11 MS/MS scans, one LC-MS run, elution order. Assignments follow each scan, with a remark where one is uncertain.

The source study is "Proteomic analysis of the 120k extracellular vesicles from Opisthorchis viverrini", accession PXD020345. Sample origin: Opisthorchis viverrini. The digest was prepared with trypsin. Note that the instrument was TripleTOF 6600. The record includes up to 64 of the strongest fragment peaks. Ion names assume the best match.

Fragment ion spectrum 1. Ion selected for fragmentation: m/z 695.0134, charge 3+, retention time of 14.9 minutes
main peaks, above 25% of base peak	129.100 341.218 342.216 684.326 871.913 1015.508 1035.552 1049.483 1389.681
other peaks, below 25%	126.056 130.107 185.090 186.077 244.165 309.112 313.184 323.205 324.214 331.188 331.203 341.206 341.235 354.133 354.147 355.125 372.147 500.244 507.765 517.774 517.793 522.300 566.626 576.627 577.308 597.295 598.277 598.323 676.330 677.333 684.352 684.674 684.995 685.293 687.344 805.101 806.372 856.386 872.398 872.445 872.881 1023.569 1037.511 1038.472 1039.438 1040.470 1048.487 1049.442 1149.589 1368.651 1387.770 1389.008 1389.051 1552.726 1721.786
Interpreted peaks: nothing assigned
Proposed sequence: no confident match

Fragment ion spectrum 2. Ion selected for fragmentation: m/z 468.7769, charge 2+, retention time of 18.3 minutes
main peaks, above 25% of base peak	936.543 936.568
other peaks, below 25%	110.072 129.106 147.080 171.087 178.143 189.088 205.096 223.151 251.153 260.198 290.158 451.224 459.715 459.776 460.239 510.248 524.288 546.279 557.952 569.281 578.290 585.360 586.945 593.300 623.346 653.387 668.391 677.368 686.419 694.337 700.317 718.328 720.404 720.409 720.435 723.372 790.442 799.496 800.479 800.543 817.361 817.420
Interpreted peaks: 260.198 [y2 +IK], 585.360 [y5 +PEV], 686.419 [y6 +T], 799.496 [y7 +L], 251.153 [b2 +HL], 578.290 [b5 +TPE], 677.368 [b6 +V], 790.442 [b7 +I], 668.391 [y6-H2O], 223.151 [a2], 459.776 [precursor-H2O²⁺], 110.072 [imm H]
Proposed sequence: HLTPEVIK - 0.90
Mods: none; Formula: C43H73N11O12; Calculated mass: 935.5440 Da; Precursor mass error: -5.1 ppm; Explained intensity: 26%

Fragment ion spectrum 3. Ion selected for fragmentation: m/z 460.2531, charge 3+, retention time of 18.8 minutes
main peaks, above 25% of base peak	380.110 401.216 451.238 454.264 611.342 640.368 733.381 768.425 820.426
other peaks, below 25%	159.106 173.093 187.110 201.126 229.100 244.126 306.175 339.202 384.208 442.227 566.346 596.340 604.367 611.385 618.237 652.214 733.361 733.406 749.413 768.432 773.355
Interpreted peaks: 401.216 [y3 +PER], 611.342 [y5 +PL], 306.175 [y5²⁺], 173.093 [b2 +TA], 640.368 [b6], 768.425 [b7 +Q], 454.264 [precursor-H2O³⁺], 339.202 [int(QPL)]
Proposed sequence: TAKPLEQPLPER - 0.40

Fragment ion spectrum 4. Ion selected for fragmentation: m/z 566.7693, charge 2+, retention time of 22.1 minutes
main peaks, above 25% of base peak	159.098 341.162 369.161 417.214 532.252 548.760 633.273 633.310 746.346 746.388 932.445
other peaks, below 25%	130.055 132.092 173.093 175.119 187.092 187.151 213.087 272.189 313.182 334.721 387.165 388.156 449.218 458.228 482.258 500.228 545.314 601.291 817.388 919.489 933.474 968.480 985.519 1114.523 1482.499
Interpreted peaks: 175.119 [y1 +R], 417.214 [y3 +NQ], 532.252 [y4 +D], 746.388 [y6 +LT], 932.445 [y7 +W], 387.165 [b3 +EAW], 601.291 [b5 +LT], 458.228 [y7-NH3²⁺], 369.161 [b3-H2O], 173.093 [a2]
Proposed sequence: EAWLTDNQR - 0.70

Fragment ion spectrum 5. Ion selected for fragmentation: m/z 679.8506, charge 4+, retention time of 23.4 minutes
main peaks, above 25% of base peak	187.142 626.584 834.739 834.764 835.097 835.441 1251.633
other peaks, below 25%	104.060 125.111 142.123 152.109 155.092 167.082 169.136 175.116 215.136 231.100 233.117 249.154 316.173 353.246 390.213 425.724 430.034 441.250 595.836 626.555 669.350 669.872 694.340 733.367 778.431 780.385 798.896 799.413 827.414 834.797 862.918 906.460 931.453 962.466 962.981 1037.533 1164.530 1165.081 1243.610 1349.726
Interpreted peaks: 175.116 [y1 +R], 669.350 [y11²⁺], 733.367 [y12²⁺ +Q], 798.896 [y13²⁺ +M], 827.414 [y14²⁺ +G], 862.918 [y15²⁺ +A], 834.764 [y22³⁺], 215.136 [b2 +LT], 1251.633 [b12], 187.142 [a2], 835.097 [y22³⁺ 13C]
Proposed sequence: LTPVRPVNDAGMQFEGKRPVAYDR - 0.90
Mods: none; Formula: C119H190N36O35S; Calculated mass: 2715.3915 Da; Precursor mass error: -6.7 ppm; Explained intensity: 45%

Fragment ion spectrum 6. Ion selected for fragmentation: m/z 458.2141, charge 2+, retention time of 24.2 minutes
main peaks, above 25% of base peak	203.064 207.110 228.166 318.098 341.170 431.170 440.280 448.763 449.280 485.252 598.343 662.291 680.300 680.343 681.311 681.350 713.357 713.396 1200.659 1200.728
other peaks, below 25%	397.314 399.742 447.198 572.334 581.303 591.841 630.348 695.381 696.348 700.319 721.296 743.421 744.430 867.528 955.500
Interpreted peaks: 485.252 [y3 +FYR], 598.343 [y4 +L], 713.357 [y5 +D], 203.064 [b2 +SD], 318.098 [b3 +D], 431.170 [b4 +L], 581.303 [y4-NH3], 696.348 [y5-NH3]
Proposed sequence: SDDLFYR - 0.30

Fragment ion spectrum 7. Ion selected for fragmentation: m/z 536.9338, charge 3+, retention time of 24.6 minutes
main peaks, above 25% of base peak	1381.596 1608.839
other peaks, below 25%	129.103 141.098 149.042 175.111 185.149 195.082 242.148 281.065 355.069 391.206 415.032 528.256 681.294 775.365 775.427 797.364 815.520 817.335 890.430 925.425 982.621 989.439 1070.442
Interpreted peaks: nothing assigned
Proposed sequence: no reliable match

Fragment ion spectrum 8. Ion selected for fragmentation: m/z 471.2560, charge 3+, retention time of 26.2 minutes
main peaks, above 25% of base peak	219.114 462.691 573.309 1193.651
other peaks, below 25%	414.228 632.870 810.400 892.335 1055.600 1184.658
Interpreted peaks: nothing assigned
Proposed sequence: unassigned

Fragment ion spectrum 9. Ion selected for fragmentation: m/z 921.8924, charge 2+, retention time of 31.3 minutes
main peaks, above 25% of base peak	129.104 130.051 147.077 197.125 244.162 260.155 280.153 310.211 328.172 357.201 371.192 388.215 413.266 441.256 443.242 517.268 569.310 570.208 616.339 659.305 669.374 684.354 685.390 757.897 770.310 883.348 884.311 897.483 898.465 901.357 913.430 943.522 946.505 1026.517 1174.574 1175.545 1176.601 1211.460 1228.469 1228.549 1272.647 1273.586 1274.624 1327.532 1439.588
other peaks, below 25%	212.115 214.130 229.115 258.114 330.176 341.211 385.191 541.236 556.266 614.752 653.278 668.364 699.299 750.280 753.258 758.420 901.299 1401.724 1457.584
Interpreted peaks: nothing assigned
Proposed sequence: no confident match

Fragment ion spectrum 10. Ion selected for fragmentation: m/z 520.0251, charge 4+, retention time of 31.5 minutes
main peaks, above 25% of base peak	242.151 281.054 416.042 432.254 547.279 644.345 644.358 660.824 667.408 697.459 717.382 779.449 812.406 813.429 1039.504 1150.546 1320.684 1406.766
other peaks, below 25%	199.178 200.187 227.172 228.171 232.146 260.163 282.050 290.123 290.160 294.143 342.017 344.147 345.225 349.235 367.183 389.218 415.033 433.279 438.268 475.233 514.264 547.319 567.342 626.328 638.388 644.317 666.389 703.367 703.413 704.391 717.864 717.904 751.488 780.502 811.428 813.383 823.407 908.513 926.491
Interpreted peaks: 345.225 [y3 +IGR], 432.254 [y4 +S], 547.279 [y5 +D], 644.345 [y6 +P], 1150.546 [b9], 1320.684 [b11 +IG], 717.382 [b12²⁺ +I], 823.407 [b14²⁺ +PD], 626.328 [y6-H2O], 514.264 [int(DREI)]
Proposed sequence: FGRFDREIEIGIPDSIGR - 0.90
Mods: none; Formula: C92H145N27O28; Calculated mass: 2076.0752 Da; Precursor mass error: -1.9 ppm; Explained intensity: 26%

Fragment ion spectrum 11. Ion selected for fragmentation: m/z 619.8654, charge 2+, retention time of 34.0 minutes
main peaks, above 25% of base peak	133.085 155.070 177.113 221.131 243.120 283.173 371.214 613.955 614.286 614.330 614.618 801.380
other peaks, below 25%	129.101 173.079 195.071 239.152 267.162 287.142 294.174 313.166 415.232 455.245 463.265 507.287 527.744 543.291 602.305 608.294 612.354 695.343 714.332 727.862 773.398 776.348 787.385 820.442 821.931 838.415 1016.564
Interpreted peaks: nothing assigned
Proposed sequence: none found